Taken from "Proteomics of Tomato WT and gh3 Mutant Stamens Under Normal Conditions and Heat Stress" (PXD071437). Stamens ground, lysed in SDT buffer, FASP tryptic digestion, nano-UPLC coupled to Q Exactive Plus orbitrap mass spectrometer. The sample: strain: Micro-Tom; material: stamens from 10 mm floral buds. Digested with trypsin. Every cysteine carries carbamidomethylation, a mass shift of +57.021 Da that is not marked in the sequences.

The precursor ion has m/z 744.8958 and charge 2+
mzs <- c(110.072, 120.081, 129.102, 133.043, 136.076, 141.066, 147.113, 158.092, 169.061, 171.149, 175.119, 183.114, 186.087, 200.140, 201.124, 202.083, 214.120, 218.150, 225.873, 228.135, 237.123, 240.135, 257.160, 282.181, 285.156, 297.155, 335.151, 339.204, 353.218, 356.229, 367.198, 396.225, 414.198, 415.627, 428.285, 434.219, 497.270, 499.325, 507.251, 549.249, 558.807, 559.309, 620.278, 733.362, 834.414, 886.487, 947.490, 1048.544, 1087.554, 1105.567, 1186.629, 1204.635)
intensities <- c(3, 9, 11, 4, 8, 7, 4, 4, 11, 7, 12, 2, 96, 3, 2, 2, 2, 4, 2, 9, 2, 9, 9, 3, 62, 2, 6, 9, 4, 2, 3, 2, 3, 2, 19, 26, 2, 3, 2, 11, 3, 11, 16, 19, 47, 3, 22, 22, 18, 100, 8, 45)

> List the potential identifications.
ANVVGTLTLADVCR - 99%

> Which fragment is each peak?
133.04,immonium C(cam)
158.09,a2
169.06,b2-NH3
175.12,y1
186.09,b2
214.12,internal NV
257.16,a3
285.16,b3
335.15,y2
367.20,b4-NH3
434.22,y3
549.25,y4
620.28,y5
733.36,y6
834.41,y7
947.49,y8
1048.54,y9
1087.55,y10-H2O
1105.57,y10
1186.63,y11-H2O
1204.64,y11
Looks chimeric with: ADINIVSNASCTTNCLAPLAK, charge 3, m/z 745.04; its peaks: y1 147.11, y2 218.15, b4 414.20, y4 428.29, y5 499.33, y8 886.49